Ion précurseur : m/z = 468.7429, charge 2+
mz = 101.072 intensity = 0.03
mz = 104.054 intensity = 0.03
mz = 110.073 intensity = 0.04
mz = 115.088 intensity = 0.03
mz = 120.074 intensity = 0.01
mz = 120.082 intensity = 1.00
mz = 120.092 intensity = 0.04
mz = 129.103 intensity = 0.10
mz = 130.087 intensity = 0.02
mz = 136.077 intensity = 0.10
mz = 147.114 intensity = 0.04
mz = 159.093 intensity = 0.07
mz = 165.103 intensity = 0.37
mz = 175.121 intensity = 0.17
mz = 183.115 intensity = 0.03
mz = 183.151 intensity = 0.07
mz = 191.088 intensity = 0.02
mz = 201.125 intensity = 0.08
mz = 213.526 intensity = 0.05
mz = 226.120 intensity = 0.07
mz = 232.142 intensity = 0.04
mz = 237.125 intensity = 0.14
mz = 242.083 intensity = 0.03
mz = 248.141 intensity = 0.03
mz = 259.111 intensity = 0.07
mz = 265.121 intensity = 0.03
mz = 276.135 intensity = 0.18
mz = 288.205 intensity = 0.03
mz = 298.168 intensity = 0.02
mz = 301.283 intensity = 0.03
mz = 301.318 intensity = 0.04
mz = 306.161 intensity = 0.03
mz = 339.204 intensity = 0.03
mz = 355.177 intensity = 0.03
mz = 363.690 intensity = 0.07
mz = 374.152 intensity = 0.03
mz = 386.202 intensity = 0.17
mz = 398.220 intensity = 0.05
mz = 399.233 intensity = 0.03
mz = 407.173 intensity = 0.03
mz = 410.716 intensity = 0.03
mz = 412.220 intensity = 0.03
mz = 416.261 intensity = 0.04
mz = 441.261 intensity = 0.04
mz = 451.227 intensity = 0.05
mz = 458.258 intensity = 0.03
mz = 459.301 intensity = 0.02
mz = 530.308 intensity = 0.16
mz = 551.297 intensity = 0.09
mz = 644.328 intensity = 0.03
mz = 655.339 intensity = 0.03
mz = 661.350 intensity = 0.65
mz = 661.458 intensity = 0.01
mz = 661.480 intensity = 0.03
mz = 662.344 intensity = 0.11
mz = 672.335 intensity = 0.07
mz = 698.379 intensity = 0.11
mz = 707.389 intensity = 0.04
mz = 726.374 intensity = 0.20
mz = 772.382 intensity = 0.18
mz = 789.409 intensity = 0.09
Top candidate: FQMNQLR
ID confidence: firm, 99%
Theoretical neutral mass: 935.4647 Da; Precursor mass error: +7.0 ppm; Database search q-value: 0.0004; Residues whose order the peaks leave open: none
Annotated peaks: imm. Q (101.072), imm. M (104.054), imm. F (120.082), y1 (175.121), a2 (248.141), b2-NH3 (259.111), b2 (276.135), y2 (288.205), int(QMN) (374.152), y3-NH3 (399.233), b3 (407.173), y3 (416.261), y4 (530.308), y5-NH3 (644.328), y5 (661.350), y6-NH3 (772.382), y6 (789.409)

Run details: organism=Homo sapiens. The sample: material: explant culture medium; clinical group: normal (Collins grade 0-1); treatment: mechanical injury + TNF-alpha/IL-6/sIL-6R; dose: 60% strain impact; 25 ng/mL TNF-alpha + 50 ng/mL IL-6 + 250 ng/mL sIL-6R; time: pooled medium days 3-21; medium: low-glucose phenol red-free DMEM. Protease used: trypsin. Instrument: Q Exactive HF-X, HCD.